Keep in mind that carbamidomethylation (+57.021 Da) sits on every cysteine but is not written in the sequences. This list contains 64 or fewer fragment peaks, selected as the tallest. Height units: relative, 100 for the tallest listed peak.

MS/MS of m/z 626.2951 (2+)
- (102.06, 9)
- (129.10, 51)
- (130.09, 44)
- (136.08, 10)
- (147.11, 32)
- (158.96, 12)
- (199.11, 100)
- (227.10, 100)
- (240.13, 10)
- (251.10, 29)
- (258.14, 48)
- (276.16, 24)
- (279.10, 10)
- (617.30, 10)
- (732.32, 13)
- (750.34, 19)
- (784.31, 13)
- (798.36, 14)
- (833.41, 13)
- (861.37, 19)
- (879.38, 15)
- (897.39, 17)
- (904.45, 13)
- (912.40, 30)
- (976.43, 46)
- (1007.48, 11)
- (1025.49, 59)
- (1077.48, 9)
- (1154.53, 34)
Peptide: PEINASNLDEK with a sodium ion in place of a proton (+21.982 Da) (unlocalised) 90%
Protein: Isopentenyl-diphosphate Delta-isomerase 1 (Idi1, O35760)
Marked peaks: 147.11 = y1, 276.16 = y2, 798.36 = y7, 912.40 = y8, 1025.49 = y9, 1154.53 = y10, 227.10 = b2, 976.43 = b9, 129.10 = y1-H2O, 130.09 = y1-NH3, 258.14 = y2-H2O, 1007.48 = y9-H2O, 199.11 = a2, 251.10 = int(LD(na)), 102.06 = imm. E

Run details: The sample was taken from Rattus norvegicus. Protease for the digest: trypsin.